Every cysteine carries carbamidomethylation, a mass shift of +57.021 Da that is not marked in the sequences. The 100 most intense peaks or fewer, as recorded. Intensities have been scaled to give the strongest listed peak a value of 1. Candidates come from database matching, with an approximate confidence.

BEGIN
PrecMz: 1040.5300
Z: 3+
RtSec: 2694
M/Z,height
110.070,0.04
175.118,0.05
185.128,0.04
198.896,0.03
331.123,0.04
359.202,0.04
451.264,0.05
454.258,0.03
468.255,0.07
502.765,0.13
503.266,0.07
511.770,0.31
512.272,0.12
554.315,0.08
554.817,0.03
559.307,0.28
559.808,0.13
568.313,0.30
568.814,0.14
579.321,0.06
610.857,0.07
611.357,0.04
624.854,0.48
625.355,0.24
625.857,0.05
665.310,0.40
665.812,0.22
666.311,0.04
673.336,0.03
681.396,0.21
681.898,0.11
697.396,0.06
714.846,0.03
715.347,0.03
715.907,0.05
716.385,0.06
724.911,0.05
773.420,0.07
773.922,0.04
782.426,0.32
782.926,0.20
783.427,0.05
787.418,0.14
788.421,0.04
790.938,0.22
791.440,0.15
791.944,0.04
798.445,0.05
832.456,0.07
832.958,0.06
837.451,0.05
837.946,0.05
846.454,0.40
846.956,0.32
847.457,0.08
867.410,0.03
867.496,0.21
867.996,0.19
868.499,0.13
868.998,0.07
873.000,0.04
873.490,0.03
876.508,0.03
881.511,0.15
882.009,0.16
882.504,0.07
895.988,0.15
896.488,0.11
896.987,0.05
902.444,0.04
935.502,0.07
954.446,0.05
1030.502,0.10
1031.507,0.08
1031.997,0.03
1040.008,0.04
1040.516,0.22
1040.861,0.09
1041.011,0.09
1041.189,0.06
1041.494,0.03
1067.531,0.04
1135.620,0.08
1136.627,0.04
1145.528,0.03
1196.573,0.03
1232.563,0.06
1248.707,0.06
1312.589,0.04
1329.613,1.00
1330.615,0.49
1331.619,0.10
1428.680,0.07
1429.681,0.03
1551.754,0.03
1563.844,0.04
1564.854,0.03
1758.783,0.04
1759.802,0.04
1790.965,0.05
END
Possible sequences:
  RTTPLQTHSIIISDQVPSDQDAHQYLR (near certain)
PTMs: none; Protein: Testis-specific Y-encoded-like protein 1 (TSPYL1, Q9H0U9); Order taken from the database: R1-T3, P4-Q6, Y25-L26
Fragment matches: 110.070 immonium H, 175.118 y(1), 331.123 int(SDQ), 359.202 b(3), 451.264 y(3), 468.255 b(8)^2+, 502.765 b(9)-H2O^2+, 503.266 b(9)-H2O^2+ isotope, 511.770 b(9)^2+, 512.272 b(9)^2+ isotope, 559.307 b(10)-H2O^2+, 559.808 b(10)-H2O^2+ isotope, 568.313 b(10)^2+, 568.814 b(10)^2+ isotope, 579.321 y(4), 624.854 b(11)^2+, 625.355 b(11)^2+ isotope, 625.857 b(11)^2+ 2nd isotope, 665.310 y(11)^2+, 665.812 y(11)^2+ isotope, 666.311 y(11)^2+ 2nd isotope, 681.396 b(12)^2+, 681.898 b(12)^2+ isotope, 697.396 b(6), 714.846 y(12)^2+, 715.347 y(12)^2+ isotope, 715.907 b(13)-H2O^2+, 716.385 y(5), 724.911 b(13)^2+, 773.420 b(14)-H2O^2+, 773.922 b(14)-H2O^2+ isotope, 782.426 b(14)^2+, 782.926 b(14)^2+ isotope, 783.427 b(14)^2+ 2nd isotope, 787.418 y(6), 788.421 y(6) isotope, 798.445 b(7), 837.451 b(15)-H2O^2+, 837.946 b(15)-H2O^2+ isotope, 846.454 b(15)^2+, 846.956 b(15)^2+ isotope, 847.457 b(15)^2+ 2nd isotope, 895.988 b(16)^2+, 896.488 b(16)^2+ isotope, 896.987 b(16)^2+ 2nd isotope, 902.444 y(7), 935.502 b(8), 1030.502 y(8), 1031.507 y(8) isotope, 1135.620 b(10), 1136.627 b(10) isotope, 1145.528 y(9), 1232.563 y(10), 1248.707 b(11), 1312.589 y(11)-NH3, 1329.613 y(11), 1330.615 y(11) isotope, 1331.619 y(11) 2nd isotope, 1428.680 y(12), 1429.681 y(12) isotope, 1563.844 b(14), 1564.854 b(14) isotope, 1758.783 y(15), 1790.965 b(16)

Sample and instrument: In terms of species, the sample is from Homo sapiens. Sample details: strain: HEK293; material: cells; extract: total proteome; method: SILAC labelling; fraction: 09. Cleaved with trypsin. The spectra were recorded with HCD fragmentation.